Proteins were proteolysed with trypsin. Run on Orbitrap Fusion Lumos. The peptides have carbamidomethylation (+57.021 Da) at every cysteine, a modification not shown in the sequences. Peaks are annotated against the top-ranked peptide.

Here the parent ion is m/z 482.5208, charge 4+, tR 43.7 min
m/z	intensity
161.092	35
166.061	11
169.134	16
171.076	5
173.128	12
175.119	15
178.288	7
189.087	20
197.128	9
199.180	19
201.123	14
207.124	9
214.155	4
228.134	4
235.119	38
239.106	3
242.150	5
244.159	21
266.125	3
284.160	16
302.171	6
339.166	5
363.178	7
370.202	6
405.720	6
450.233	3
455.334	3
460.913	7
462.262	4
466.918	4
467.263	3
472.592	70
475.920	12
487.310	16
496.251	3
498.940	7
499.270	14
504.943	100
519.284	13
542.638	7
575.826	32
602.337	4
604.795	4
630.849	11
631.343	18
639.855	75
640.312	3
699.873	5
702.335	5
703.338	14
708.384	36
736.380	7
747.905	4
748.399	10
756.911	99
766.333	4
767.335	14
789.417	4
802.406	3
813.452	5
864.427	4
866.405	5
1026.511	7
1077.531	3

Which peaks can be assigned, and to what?
175.119 y1 +R, 487.310 y4 +VGR, 244.159 y4^2, 602.337 y5 +D, 370.202 y6^2 +H, 405.720 y7^2 +A, 462.262 y8^2 +I, 519.284 y9^2 +N, 575.826 y10^2 +L, 639.855 y11^2 +Q, 708.384 y12^2 +H, 472.592 y12^3, 756.911 y13^2 +P, 504.943 y13^3, 813.452 y14^2 +I, 542.638 y14^3, 189.087 b2 +TS, 302.171 b3 +L, 630.849 y11-H2O^2, 631.343 y11-NH3^2, 699.873 y12-NH3^2, 747.905 y13-H2O^2, 748.399 y13-NH3^2, 171.076 b2-H2O, 284.160 b3-H2O, 161.092 a2, 173.128 int SL-CO, 201.123 int SL, 207.124 int PH-CO, 214.155 int QL-CO, 228.134 int LN, 235.119 int PH, 242.150 int QL, 266.125 int HQ, 363.178 int PHQ

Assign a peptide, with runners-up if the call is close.
#1 TSLIPHQLNIAHDVGRR	almost certain

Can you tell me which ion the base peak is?
The peak at m/z 504.943 is y13^3: the last 13 residues (PHQLNIAHDVGRR), charge 3+.

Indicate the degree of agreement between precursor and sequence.
Calculation gives m/z 482.5210, hence an error of -0.4 ppm.